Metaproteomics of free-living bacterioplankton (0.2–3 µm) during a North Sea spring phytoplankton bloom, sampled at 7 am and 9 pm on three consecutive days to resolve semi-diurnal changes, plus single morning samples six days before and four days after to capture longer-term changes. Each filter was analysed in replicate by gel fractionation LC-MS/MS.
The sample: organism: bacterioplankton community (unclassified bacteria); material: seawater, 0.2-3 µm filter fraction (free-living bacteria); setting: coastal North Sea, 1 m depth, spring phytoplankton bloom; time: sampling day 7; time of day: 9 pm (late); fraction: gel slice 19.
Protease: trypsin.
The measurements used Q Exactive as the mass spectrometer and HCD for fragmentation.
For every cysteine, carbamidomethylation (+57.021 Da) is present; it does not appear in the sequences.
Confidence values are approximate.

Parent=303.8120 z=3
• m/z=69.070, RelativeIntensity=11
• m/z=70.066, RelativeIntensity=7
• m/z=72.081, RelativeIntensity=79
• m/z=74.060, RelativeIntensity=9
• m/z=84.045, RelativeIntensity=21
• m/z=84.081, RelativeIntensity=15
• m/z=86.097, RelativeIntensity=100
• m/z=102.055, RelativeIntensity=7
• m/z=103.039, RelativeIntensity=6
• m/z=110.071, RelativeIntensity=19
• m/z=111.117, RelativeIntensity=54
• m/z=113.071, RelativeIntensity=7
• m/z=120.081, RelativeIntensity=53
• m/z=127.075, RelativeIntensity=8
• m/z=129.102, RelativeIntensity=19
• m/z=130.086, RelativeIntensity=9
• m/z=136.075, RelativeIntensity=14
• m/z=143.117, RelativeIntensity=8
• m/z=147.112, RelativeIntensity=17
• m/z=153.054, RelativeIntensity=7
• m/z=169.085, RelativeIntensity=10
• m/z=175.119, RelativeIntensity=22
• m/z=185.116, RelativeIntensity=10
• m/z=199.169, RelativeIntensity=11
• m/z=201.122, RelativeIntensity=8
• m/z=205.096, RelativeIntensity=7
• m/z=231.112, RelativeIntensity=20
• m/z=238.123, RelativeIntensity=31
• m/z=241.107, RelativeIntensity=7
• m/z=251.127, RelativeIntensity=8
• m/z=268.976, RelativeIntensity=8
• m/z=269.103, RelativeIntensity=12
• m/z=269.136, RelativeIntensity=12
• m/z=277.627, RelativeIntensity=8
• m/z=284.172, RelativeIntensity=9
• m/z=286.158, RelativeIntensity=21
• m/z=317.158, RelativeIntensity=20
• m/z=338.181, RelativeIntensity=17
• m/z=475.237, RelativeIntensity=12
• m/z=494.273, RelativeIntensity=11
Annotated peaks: 120.081: immonium F; 238.123: y3^2; 175.119: y1; 84.045: immonium E-H2O; 317.158: y5^2; 110.071: immonium H; 338.181: y2; 136.075: immonium Y; 475.237: y3; 74.060: immonium T; 102.055: a1
Leading candidate: EFGTHYR (fairly confident)
Mods: none
Chemical formula: C41H56N12O12
Theoretical neutral mass: 908.4141 Da
Mass error: +0.1 ppm
Matched intensity: 31%
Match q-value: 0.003
Order taken from the database: E1-F2, G3-T4